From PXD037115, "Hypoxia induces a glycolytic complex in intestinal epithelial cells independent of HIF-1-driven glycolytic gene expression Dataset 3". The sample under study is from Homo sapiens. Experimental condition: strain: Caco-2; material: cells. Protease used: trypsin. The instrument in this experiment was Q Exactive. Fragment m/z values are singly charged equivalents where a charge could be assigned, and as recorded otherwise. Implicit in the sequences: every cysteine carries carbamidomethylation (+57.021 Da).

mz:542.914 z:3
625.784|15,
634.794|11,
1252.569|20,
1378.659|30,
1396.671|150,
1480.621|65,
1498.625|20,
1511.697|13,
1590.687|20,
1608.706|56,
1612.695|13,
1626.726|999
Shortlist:
* DDPSQSTNVLGEAKK with a calcium ion in place of two protons (+37.947 Da) (unlocalised), low, 40%
Identified fragments: precursor 1626.726, y13 1396.671, b14 1480.621, y13-18 1378.659, y14 1511.697